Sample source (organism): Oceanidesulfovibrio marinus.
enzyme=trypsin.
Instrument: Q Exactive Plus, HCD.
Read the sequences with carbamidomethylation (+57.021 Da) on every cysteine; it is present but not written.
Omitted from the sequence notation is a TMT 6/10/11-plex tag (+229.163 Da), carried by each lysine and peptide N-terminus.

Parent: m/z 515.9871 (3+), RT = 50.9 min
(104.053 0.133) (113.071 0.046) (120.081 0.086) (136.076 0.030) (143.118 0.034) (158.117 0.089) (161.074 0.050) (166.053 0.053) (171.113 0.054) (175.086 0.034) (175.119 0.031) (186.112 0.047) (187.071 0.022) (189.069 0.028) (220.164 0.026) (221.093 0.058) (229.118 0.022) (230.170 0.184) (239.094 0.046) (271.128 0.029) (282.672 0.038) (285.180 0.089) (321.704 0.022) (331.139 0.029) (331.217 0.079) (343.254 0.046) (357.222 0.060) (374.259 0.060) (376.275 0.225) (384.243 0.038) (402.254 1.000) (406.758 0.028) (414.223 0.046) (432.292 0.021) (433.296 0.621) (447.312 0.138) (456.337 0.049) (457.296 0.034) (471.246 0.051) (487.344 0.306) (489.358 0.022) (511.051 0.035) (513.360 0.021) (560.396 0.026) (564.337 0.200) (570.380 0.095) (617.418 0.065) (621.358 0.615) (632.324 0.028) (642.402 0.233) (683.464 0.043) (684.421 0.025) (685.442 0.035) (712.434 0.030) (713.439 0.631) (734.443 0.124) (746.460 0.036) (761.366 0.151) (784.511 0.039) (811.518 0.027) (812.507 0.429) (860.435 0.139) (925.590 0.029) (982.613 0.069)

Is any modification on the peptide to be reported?
None to report.

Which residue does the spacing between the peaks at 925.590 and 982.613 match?
The spacing comes out at 57.023. That corresponds to glycine (G), residue mass 57.021.

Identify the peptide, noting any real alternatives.
LLGEAVLGMGK 0.99

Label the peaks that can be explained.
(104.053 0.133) [immonium M] (113.071 0.046) [unknown] (120.081 0.086) [unknown] (136.076 0.030) [unknown] (143.118 0.034) [int(LG-28)] (158.117 0.089) [unknown] (161.074 0.050) [int(GM-28)] (166.053 0.053) [unknown] (171.113 0.054) [int(LG)] (175.086 0.034) [unknown] (175.119 0.031) [unknown] (186.112 0.047) [unknown] (187.071 0.022) [int(GE)] (189.069 0.028) [int(GM)] (220.164 0.026) [unknown] (221.093 0.058) [unknown] (229.118 0.022) [unknown] (230.170 0.184) [intact tag] (239.094 0.046) [unknown] (271.128 0.029) [unknown] (282.672 0.038) [y3^2] (285.180 0.089) [unknown] (321.704 0.022) [unknown] (331.139 0.029) [unknown] (331.217 0.079) [unknown] (343.254 0.046) [b1] (357.222 0.060) [unknown] (374.259 0.060) [unknown] (376.275 0.225) [y1] (384.243 0.038) [unknown] (402.254 1.000) [unknown] (406.758 0.028) [unknown] (414.223 0.046) [unknown] (432.292 0.021) [unknown] (433.296 0.621) [y2] (447.312 0.138) [unknown] (456.337 0.049) [b2] (457.296 0.034) [unknown] (471.246 0.051) [unknown] (487.344 0.306) [unknown] (489.358 0.022) [unknown] (511.051 0.035) [unknown] (513.360 0.021) [b3] (560.396 0.026) [unknown] (564.337 0.200) [y3] (570.380 0.095) [unknown] (617.418 0.065) [unknown] (621.358 0.615) [y4] (632.324 0.028) [unknown] (642.402 0.233) [b4] (683.464 0.043) [unknown] (684.421 0.025) [unknown] (685.442 0.035) [a5] (712.434 0.030) [unknown] (713.439 0.631) [b5] (734.443 0.124) [y5] (746.460 0.036) [unknown] (761.366 0.151) [unknown] (784.511 0.039) [a6] (811.518 0.027) [unknown] (812.507 0.429) [b6] (860.435 0.139) [unknown] (925.590 0.029) [b7] (982.613 0.069) [b8]

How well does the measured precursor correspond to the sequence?
That is an error of +1.9 ppm, since the calculated m/z is 515.9861.

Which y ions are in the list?
y1, y2, y3, y4 and y5.

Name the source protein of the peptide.
PAS domain-containing protein (E8L03_03635, A0ABX6NBV5), residues 116 to 126 (shared; other genes: 1).

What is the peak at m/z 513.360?
Peak m/z 513.360 -> b3: the first 3 residues (LLG), charge 1+.